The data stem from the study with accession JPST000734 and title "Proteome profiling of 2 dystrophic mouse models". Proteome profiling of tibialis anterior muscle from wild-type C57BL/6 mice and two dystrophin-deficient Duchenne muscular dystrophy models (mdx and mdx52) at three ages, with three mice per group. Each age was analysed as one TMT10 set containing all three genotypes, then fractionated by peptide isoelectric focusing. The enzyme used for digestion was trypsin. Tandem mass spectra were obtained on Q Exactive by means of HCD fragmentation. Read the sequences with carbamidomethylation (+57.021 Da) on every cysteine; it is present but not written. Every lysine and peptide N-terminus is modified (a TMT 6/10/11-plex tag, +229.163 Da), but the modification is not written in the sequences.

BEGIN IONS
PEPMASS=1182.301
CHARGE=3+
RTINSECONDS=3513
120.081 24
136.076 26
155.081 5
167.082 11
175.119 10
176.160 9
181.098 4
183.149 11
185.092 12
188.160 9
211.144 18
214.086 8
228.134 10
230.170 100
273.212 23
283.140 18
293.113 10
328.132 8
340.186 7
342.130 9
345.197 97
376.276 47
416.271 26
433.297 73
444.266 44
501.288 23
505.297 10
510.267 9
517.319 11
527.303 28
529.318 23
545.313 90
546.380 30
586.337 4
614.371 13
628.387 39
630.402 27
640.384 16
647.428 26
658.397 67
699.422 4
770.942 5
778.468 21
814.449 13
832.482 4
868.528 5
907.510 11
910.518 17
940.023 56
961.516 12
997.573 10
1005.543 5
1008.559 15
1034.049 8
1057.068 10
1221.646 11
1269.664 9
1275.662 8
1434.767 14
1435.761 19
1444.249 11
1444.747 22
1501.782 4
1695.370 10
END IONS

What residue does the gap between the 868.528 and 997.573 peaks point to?
The gap equals 129.045 and corresponds to glutamate (E), which has a residue mass of 129.043.

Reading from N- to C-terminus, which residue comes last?
It is lysine (K).

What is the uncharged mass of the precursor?
The expression (m/z − 1.00728) × 3 evaluates to 3543.881 Da.

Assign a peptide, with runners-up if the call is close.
{"DVTLPLEAERPLVTDMTPSLETEMTLGK": 0.99}

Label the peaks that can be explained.
167.082 → PS-H2O internal
183.149 → LP-CO internal
185.092 → PS internal
211.144 → LP internal
230.170 → whole tag
340.186 → PLE internal
345.197 → b1
376.276 → y1
416.271 → a2
433.297 → y2
444.266 → b2
517.319 → a3
527.303 → b3-H2O
545.313 → b3
546.380 → y3
630.402 → y4-NH3
640.384 → b4-H2O
647.428 → y4
658.397 → b4
778.468 → y5
868.528 → b6
907.510 → y6
940.023 → b15^2
997.573 → b7
1005.543 → b16^2
1008.559 → y7
1434.767 → y11
1435.761 → y11+i
1444.249 → y24^2
1444.747 → y24^2+i

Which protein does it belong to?
Microtubule-associated protein 4 (Map4, P27546), residues 431 to 458.

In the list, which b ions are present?
b1, b2, b3, b4, b6, b7, b15 and b16.

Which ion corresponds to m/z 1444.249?
Peak m/z 1444.249 -> y24^2: the last 24 residues (PLEAERPLVTDMTPSLETEMTLGK), charge 2+.

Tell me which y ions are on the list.
y1, y2, y3, y4, y5, y6, y7, y11 and y24.